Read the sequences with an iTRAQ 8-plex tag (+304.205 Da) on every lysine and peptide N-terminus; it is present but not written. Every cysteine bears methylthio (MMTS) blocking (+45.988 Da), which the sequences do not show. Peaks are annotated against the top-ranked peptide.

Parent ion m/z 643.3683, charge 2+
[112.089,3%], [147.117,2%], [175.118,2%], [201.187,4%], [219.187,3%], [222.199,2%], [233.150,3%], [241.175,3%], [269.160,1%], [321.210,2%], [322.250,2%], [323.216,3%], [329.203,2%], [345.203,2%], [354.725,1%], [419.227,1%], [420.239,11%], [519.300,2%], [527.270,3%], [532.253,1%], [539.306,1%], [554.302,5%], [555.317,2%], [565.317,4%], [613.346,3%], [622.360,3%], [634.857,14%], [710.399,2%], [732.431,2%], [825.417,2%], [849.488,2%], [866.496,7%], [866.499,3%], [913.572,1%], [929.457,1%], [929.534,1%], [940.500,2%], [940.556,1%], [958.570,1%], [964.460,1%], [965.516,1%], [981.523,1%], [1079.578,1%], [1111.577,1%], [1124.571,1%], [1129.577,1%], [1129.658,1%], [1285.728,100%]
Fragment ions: 175.118 [y1] | 554.302 [y5] | 710.399 [y6] | 866.496 [y8] | 420.239 [b1] | 519.300 [b2] | 732.431 [b4] | 940.500 [b6-NH3] | 634.857 [precursor-NH3++] | 1285.728 [precursor]
Candidate: DVGRPQPGR (confidence 98%)
Mods: only the fixed ones | Error: +1.2 ppm | Intensity explained: 68% | Backbone bonds with an ion: 5 of 8 | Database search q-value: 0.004 | Protein: Transgelin-2 (TAGLN2, P37802) | Position in protein: 41-49 | Precursor neutral mass: 1284.722 Da

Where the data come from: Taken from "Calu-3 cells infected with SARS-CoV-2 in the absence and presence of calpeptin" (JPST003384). Sample organism: Homo sapiens. Recorded for this sample: strain: Calu-3; material: cells. Proteolysis was carried out with trypsin. The instrument was TripleTOF 5600.